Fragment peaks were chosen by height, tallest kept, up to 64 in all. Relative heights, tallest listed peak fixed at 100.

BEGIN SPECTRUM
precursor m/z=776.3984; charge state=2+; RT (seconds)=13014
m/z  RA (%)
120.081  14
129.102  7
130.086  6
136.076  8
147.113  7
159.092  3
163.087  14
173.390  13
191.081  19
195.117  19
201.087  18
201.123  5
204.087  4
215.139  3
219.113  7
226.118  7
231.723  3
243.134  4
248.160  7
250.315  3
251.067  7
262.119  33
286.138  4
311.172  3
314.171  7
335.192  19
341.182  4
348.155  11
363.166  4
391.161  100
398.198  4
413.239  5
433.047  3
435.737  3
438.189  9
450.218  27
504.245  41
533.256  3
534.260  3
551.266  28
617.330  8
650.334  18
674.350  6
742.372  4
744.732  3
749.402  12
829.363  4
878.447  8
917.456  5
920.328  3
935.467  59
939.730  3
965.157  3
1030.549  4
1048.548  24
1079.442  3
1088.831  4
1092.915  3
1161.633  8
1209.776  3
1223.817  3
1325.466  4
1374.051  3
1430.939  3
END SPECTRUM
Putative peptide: [Carbamyl]-FAELLGEVVTDSTK
ID confidence: very likely
Modified residues: carbamylation on the N-terminus; Chemical formula: C68H110N16O25; Calculated mass: 1550.7828 Da; Precursor mass error: -0.4 ppm; Matched intensity: 76%; Neutral mass: 1550.782 Da
Annotated peaks:
147.113 y1+
248.160 y2+
335.192 y3+
450.218 y4+
551.266 y5+
650.334 y6+
749.402 y7+
878.447 y8+
935.467 y9+
1048.548 y10+
1161.633 y11+
191.081 b1+
262.119 b2+
391.161 b3+
504.245 b4+
617.330 b5+
674.350 b6+
129.102 y1-H2O+
130.086 y1-NH3+
533.256 y5-H2O+
917.456 y9-H2O+
1030.549 y10-H2O+
163.087 a1+
363.166 a3+
201.087 AE internal
201.123 VT internal
215.139 EL-CO internal
243.134 EL internal
286.138 GEV internal
314.171 AEL internal
413.239 ELLG internal
120.081 imm. F

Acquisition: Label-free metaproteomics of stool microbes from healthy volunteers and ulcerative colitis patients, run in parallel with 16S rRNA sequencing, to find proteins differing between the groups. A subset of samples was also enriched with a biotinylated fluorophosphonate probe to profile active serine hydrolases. Proteolysis was carried out with trypsin. The peptide ions were fragmented by HCD; the mass spectrometer was Orbitrap Fusion.